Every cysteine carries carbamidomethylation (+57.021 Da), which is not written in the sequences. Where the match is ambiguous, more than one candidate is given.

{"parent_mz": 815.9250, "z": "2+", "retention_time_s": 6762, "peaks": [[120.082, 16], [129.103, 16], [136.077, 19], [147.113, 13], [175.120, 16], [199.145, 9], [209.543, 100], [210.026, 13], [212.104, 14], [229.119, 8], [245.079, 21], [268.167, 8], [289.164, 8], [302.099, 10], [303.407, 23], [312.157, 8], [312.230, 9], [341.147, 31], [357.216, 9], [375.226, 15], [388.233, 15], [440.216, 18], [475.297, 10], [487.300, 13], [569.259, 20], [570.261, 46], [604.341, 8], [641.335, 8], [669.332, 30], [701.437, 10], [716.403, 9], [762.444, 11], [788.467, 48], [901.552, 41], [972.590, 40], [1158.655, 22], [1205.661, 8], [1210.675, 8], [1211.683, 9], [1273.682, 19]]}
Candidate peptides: {"EDIDGEALSTLVVNR": "very high, 99%"}
Monoisotopic mass: 1629.8210 Da
Matched intensity: 36%
Bonds covered: 11 of 14
Protein match: Heat shock protein 60A (Hsp60A, O02649)
Organism: Drosophila melanogaster
Precursor neutral mass: 1629.835 Da
Termini: one end was not made by the enzyme
Annotation: 788.467 = y7, 901.552 = y8, 972.590 = y9, 1158.655 = y11, 245.079 = b2, 1273.682 = y12, 175.120 = y1, 388.233 = y3, 487.300 = y4, 701.437 = y6, 302.099 = internal DGE, 312.230 = internal LVV, 289.164 = y2

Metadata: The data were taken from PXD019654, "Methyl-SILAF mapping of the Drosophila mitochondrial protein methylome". The analysed material came from Drosophila melanogaster. enzyme=trypsin. Peptide fragmentation: HCD.